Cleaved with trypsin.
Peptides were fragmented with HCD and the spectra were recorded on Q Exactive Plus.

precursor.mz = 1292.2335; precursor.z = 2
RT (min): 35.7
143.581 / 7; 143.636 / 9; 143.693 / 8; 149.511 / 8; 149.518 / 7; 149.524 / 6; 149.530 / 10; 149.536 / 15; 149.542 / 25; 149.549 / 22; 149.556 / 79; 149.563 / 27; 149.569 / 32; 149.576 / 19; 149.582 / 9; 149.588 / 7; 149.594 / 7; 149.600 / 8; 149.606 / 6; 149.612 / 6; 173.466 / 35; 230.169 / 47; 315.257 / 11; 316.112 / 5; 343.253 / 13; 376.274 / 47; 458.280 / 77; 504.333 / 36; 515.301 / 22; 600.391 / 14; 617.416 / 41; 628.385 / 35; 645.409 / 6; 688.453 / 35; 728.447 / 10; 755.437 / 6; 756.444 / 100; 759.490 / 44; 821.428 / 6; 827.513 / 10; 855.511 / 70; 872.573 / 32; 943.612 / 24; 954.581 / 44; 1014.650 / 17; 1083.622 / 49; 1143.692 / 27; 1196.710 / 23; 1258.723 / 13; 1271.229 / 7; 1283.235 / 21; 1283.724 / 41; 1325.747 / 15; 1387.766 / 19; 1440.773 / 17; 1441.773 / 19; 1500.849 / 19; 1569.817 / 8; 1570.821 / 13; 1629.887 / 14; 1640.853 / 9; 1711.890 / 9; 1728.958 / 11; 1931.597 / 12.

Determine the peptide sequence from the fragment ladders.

Since the precursor at m/z 1292.2335 has charge 2+, its neutral mass is 2582.452 Da.

y series from the C-terminal end, starting value H2O + H+ (19.018):
y1 376.274: +357.256 = K(+229.16)
y2 504.333: +128.059 = Q
y3 617.416: +113.083 = L/I
y4 688.453: +71.037 = A
y5 759.490: +71.037 = A
y6 872.573: +113.083 = L/I
y7 943.612: +71.039 = A
y8 1014.650: +71.038 = A
y9 1143.692: +129.042 = E
y10 1258.723: +115.031 = D
y11 1387.766: +129.043 = E
y12 1500.849: +113.083 = L/I
y13 1629.887: +129.038 = E
y14 1728.958: +99.071 = V
End of the y ladder to MH+: 854.50 = a gap, not read here

We read the b series from the N-terminus, starting from a proton (1.007):
b1 343.253: +342.246 = L/I with the terminal +229.16
b2 458.280: +115.027 = maybe D
b3 515.301: +57.021 = G
b4 628.385: +113.084 = L/I
b5 756.444: +128.059 = Q
b6 855.511: +99.067 = V
b7 954.581: +99.070 = V
b8 1083.622: +129.041 = E
b9 1196.710: +113.088 = L/I
b10 1325.747: +129.037 = E
b11 1440.773: +115.026 = D
b12 1569.817: +129.044 = E
b13 1640.853: +71.036 = A
b14 1711.890: +71.037 = A

Together the steps give (+229.16)-L<gap 115.027>GLQVVELEDEAALAALQK(+229.16), with each open stretch written as its mass. Mass does not tell L from I, so L stands for either.

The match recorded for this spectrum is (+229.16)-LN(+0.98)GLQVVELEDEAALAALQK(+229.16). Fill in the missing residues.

115.027: N(+0.98), 115.027 by calculation
Total: 2582.457 Da calculated, 2582.452 Da from the precursor.

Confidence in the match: 99%
Peak labels: [(376.274, "y1"), (504.333, "y2"), (617.416, "y3"), (688.453, "y4"), (759.490, "y5"), (872.573, "y6"), (943.612, "y7"), (1014.650, "y8"), (1143.692, "y9"), (1258.723, "y10"), (1387.766, "y11"), (1500.849, "y12"), (1629.887, "y13"), (1728.958, "y14"), (343.253, "b1"), (458.280, "b2"), (515.301, "b3"), (628.385, "b4"), (756.444, "b5"), (855.511, "b6"), (954.581, "b7"), (1083.622, "b8"), (1196.710, "b9"), (1325.747, "b10"), (1440.773, "b11"), (1569.817, "b12"), (1640.853, "b13"), (1711.890, "b14"), (600.391, "y3-NH3"), (315.257, "a1"), (728.447, "a5"), (827.513, "a6"), (1283.235, "parent-H2O²⁺"), (1283.724, "parent-NH3²⁺"), (316.112, "DEA internal"), (230.169, "whole tag"), (1441.773, "b11 iso1"), (1570.821, "b12 iso1")]